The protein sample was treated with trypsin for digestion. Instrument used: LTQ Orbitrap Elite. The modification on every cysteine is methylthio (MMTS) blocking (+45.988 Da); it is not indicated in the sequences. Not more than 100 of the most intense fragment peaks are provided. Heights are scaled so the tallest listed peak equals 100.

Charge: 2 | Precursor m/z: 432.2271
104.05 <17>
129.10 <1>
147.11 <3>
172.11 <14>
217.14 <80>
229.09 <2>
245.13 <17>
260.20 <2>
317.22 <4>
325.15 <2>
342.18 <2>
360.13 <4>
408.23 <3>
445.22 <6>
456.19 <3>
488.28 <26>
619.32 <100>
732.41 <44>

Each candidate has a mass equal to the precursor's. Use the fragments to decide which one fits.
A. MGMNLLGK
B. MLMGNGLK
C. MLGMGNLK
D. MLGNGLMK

MLMGNGLK, labeled B. The b and y ion matches total 3 for A, 7 for B, 5 for C and 4 for D.

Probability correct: 99%
Ions assigned:
- M immonium, 104.05
- y1-H2O, 129.10
- y1, 147.11
- a2, 217.14
- int. GNG, 229.09
- b2, 245.13
- y2, 260.20
- y3, 317.22
- int. GNGL, 342.18
- int. MGNG, 360.13
- y5, 488.28
- y6, 619.32
- y7, 732.41